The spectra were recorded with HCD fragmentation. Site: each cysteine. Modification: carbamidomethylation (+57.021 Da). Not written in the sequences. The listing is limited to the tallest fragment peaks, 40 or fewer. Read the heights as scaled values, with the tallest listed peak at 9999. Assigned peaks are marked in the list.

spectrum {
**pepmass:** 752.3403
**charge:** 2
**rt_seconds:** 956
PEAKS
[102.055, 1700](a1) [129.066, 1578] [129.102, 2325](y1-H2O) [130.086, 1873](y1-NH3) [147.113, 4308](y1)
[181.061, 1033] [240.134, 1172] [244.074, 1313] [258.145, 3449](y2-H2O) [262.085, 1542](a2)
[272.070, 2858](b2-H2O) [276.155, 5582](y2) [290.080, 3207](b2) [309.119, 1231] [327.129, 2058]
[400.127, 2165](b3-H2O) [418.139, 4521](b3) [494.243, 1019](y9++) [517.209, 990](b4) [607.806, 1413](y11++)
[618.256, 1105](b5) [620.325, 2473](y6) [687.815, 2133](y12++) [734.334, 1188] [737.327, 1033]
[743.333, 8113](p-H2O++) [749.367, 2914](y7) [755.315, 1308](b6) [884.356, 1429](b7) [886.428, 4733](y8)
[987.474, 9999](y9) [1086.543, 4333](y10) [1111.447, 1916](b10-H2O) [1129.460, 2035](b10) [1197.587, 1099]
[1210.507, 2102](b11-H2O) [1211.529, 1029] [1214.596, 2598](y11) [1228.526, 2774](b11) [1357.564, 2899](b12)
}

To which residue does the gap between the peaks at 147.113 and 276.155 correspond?
The gap comes to 129.042. The residue that fits is glutamate (E), residue mass 129.043.

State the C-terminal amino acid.
K, lysine.

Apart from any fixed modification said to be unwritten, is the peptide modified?
Yes. What should be reported: acetylation on the N-terminus.

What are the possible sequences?
1. (ac)-SCQVTHEGSTVEK (confidence 99%)

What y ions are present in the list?
y1, y2, y6, y7, y8, y9, y10, y11 and y12.

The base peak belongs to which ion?
Assignment for m/z 987.474: y9, i.e. the last 9 residues (THEGSTVEK), charge 1+.